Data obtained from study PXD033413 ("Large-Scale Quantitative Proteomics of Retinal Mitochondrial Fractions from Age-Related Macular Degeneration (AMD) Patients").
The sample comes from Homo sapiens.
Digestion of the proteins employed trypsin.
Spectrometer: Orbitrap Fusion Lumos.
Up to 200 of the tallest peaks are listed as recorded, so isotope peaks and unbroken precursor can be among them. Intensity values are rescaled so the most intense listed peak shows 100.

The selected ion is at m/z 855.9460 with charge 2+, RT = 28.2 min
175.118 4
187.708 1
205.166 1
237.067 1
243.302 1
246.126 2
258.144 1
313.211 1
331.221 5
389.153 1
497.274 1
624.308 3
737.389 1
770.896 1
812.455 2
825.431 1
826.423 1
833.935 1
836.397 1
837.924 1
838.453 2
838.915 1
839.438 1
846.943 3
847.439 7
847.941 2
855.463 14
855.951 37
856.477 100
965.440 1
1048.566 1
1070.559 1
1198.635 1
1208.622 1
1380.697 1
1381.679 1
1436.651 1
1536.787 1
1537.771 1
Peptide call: AVSTHQITQLEGDRR
Reliability: 99%
Chemical formula: C70H119N25O25
Theoretical neutral mass: 1709.8809 Da
Precursor error: -2.0 ppm
Backbone bonds with an ion: 8 of 14
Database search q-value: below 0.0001
Organism: Homo sapiens
Order not fixed by the main ion series: A1-V2, T4-Q6, Q9-E11, G12-D13
Assignments: 175.118: y1; 258.144: b3; 313.211: y2-H2O; 331.221: y2; 624.308: b6; 737.389: b7; 770.896: y13 2+; 838.453: b8; 846.943: precursor-H2O 2+; 847.439: precursor-NH3 2+; 847.941: precursor-NH3 2+ isotope; 855.951: precursor 2+; 1070.559: y9-NH3; 1198.635: y10-NH3; 1208.622: b11; 1380.697: b13; 1536.787: b14